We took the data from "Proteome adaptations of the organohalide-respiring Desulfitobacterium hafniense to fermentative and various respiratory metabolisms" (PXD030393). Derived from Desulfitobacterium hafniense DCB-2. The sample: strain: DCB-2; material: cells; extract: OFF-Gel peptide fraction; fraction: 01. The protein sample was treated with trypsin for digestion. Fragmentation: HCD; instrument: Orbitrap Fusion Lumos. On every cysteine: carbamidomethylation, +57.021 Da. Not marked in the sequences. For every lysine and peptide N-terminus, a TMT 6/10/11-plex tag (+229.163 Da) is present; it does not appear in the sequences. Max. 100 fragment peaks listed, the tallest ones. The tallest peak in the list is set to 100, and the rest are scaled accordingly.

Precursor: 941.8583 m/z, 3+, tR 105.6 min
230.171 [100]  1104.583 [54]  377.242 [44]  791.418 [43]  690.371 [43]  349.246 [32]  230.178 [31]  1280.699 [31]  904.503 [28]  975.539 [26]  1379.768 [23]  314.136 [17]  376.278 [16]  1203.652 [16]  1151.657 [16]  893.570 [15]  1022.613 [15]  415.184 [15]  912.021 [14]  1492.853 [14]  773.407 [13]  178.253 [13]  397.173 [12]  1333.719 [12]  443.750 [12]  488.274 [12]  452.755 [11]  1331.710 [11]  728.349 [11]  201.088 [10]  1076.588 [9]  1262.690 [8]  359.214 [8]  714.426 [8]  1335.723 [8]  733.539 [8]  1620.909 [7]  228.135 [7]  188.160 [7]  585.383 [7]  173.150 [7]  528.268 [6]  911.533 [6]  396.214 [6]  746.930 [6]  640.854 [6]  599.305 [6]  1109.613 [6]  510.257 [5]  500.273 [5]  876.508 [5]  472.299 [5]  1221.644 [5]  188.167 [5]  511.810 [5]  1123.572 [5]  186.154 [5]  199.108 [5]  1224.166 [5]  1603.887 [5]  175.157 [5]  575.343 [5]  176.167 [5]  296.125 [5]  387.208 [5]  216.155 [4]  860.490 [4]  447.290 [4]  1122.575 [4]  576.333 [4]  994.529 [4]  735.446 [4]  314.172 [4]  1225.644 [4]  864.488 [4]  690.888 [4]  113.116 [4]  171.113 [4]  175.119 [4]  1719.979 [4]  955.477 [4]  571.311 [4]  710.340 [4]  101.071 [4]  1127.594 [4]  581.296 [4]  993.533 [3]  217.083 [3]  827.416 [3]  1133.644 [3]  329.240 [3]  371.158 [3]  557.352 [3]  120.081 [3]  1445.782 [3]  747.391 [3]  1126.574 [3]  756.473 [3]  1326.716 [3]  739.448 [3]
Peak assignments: [(376.278, "y1 +K"), (733.539, "y2 +K"), (893.570, "y3 +C"), (447.290, "y3^2"), (1022.613, "y4 +E"), (511.810, "y4^2"), (1151.657, "y5 +E"), (576.333, "y5^2"), (1280.699, "y6 +E"), (640.854, "y6^2"), (1379.768, "y7 +V"), (1492.853, "y8 +L"), (746.930, "y8^2"), (1620.909, "y9 +Q"), (1719.979, "y10 +V"), (860.490, "y10^2"), (1224.166, "y17^2"), (377.242, "b1 +F"), (575.343, "b3 +PT"), (690.371, "b4 +D"), (791.418, "b5 +T"), (904.503, "b6 +L"), (975.539, "b7 +A"), (1104.583, "b8 +E"), (1203.652, "b9 +V"), (1331.710, "b10 +Q"), (1133.644, "y5-H2O"), (1262.690, "y6-H2O"), (1603.887, "y9-NH3"), (773.407, "b5-H2O"), (349.246, "a1"), (876.508, "a6"), (1076.588, "a8"), (171.113, "internal-PT-CO"), (199.108, "internal-PT"), (201.088, "internal-AE"), (217.083, "internal-TD"), (228.135, "internal-VQ"), (296.125, "internal-PTD-H2O"), (314.136, "internal-PTD"), (314.172, "internal-LAE"), (415.184, "internal-PTDT"), (528.268, "internal-PTDTL"), (599.305, "internal-PTDTLA"), (101.071, "Imm-Q"), (120.081, "Imm-F"), (230.171, "cleaved tag")]
Interpretation: FPTDTLAEVQLVEEECKK [secure, 99%]
Modifications: only the fixed ones | Chemical formula: C117[13C]12H210N25[15N]3O39S | Calculated monoisotopic mass: 2822.5344 Da | Error: +6.6 ppm | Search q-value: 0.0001 | Source protein: Formate--tetrahydrofolate ligase 2 (fhs2, Q24ZZ8) | Position in protein: 384-401 | Taxon: Desulfitobacterium hafniense